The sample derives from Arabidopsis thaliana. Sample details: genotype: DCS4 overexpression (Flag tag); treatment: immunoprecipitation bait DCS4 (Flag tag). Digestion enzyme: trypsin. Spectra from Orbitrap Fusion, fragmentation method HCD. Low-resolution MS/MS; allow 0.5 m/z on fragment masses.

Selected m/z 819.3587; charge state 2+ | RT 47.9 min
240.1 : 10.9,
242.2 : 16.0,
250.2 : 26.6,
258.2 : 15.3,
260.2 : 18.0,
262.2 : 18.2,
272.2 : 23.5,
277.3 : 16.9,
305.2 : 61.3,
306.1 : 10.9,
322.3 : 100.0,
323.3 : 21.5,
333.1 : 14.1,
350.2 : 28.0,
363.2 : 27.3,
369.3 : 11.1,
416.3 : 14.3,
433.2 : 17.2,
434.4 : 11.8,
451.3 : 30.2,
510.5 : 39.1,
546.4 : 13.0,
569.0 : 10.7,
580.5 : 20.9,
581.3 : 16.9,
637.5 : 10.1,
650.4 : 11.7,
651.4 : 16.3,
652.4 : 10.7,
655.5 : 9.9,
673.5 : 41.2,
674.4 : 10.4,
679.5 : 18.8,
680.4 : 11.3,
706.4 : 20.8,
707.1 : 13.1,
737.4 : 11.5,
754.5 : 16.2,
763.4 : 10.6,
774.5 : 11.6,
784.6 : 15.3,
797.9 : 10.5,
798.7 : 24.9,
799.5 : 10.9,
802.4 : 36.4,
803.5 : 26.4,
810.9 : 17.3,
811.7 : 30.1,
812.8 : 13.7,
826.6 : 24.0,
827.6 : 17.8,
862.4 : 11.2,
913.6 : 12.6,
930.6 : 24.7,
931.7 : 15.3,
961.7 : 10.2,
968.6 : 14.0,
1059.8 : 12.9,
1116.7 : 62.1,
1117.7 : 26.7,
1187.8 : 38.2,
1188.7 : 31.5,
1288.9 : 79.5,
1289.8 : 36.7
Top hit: WYTAGEQEYFTDK
Posterior probability: 99%
Mods: none
Molecular formula: C76H100N16O25
Calculated monoisotopic mass: 1636.7046 Da
Precursor mass error: -1.0 ppm
Intensity explained: 50%
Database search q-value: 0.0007
Neutral mass: 1636.703 Da
Cleavage: one end was not made by the enzyme
Order not fixed by the main ion series: W1-Y2, D12-K13
Labelled peaks: y2 262.2; a2 322.3; b2 350.2; y3 363.2; b3-18 433.2; b3 451.3; y4 510.5; y5-18 655.5; y5 673.5; y5 13C 674.4; y6-18 784.6; y6 802.4; y7-17 913.6; y7 930.6; y7 13C 931.7; y8 1059.8; y9 1116.7; y9 13C 1117.7; y10 1187.8; y10 13C 1188.7; y11 1288.9; y11 13C 1289.8